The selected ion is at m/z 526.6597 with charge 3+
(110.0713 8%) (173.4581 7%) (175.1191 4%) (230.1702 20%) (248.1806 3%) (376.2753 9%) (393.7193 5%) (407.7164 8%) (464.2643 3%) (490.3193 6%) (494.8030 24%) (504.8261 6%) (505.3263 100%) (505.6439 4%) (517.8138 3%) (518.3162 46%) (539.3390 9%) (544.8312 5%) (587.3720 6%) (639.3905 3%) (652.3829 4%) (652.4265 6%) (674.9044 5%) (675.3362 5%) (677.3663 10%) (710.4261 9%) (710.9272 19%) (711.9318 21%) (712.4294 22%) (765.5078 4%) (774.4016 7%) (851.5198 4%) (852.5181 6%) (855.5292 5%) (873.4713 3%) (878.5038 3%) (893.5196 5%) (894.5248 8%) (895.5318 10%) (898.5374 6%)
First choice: [TMT6plex]-AAMLK[TMT6plex]DNK[TMT6plex]
Confidence: 90%
PTMs: a TMT 6/10/11-plex tag on the N-terminus, a TMT 6/10/11-plex tag on K5 and a TMT 6/10/11-plex tag on K8
Molecular formula: C61[13C]12H127N14[15N]3O18S
Calculated monoisotopic mass: 1576.9579 Da
Matched intensity: 10%
Bonds covered: 3 of 7
Source protein: Short-chain specific acyl-CoA dehydrogenase, mitochondrial (ACADS, P16219)
Residues: 331-338
Species: Homo sapiens
Order not fixed by the main ion series: A2-D6
Assignments: 230.1702 -> whole tag, 376.2753 -> y1+, 490.3193 -> y2+, 544.8312 -> b6++, 639.3905 -> y7++

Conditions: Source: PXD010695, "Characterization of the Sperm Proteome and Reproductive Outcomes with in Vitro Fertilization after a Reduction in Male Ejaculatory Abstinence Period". Source organism: Homo sapiens. Conditions of this sample: material: sperm from semen; clinical group: normal. Digest: trypsin. MS2 spectra: HCD, acquired on Orbitrap Fusion.